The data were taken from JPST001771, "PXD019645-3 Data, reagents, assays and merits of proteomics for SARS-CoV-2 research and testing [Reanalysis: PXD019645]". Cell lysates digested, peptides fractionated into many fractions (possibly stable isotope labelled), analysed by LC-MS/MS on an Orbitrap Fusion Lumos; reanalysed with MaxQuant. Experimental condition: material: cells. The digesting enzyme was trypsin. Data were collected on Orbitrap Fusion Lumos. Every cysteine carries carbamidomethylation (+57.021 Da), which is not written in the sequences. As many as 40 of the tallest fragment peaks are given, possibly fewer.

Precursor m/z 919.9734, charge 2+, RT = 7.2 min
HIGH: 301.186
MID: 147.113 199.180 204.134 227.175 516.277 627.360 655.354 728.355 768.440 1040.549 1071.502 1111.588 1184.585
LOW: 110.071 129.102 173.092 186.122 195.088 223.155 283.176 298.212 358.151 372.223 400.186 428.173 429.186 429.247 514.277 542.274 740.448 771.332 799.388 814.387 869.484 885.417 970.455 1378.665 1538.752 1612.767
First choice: LIAYGHITGNAPDSGAPGK
Probability correct: 0.99
Next best: nothing close
Modifications: none | Chemical formula: C81H127N23O26 | Precursor error: -0.0 ppm | Intensity explained: 91% | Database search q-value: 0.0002
Explained peaks: immonium H (110.071), y1-H2O (129.102), y1 (147.113), y2-H2O (186.122), internal GH (195.088), a2 (199.180), y2 (204.134), b2 (227.175), y3-H2O (283.176), b3 (298.212), y3 (301.186), internal YGH (358.151), y4 (372.223), internal PDSGA (428.173), internal AYGH (429.186), y5 (429.247), y6 (516.277), a6 (627.360), b6 (655.354), y8 (728.355), a7 (740.448), b7 (768.440), y9 (799.388), b8 (869.484), y11 (970.455), b10 (1040.549), y12 (1071.502), b11 (1111.588), y13 (1184.585), y15 (1378.665), b16 (1538.752), y17 (1612.767)